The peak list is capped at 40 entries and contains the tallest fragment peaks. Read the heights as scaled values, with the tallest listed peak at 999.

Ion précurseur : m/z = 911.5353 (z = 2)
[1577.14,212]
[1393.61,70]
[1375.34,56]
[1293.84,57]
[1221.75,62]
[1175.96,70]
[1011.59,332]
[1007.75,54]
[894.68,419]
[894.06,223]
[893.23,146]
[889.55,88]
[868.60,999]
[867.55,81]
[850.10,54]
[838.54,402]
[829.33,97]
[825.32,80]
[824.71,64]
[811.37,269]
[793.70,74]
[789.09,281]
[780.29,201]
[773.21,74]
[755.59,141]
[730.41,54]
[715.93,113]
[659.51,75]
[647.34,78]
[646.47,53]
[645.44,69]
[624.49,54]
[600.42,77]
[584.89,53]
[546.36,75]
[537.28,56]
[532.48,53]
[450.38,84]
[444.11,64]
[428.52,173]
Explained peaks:
- 811.37: y8
- 1007.75: y10 +PV
- 825.32: y16++
- 647.34: b6
- 1011.59: b10
- 1221.75: b12 +PL
- 1577.14: b16
- 789.09: b16++
- 838.54: b17++ +V
- 894.68: b9-H2O
Proposed peptide: ATLAQR(+6)PAPVPLANAVVQ, 0.90
PTMs: a heavy SILAC label on R6
Calculated monoisotopic mass: 1821.0568 Da
Precursor error: -0.4 ppm
Backbone bonds with an ion: 7 of 17
Protein's organism: Mus musculus
Order taken from the database: A1-T2, L3-R6, P7-A8, P9-V10, P11-L12, A13-V16

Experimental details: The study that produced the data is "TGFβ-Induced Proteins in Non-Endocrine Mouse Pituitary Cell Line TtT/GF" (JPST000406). The sample material stems from Mus musculus. The sample: strain: TtT/GF; material: cultured cells; silac mix: vehicle (light) and SB431542 TGFβ receptor I inhibitor (heavy); fraction: fraction 15. Digested with trypsin. The mass spectrometer was LTQ Orbitrap. Fragment masses are of low resolution, good to about 0.5 m/z.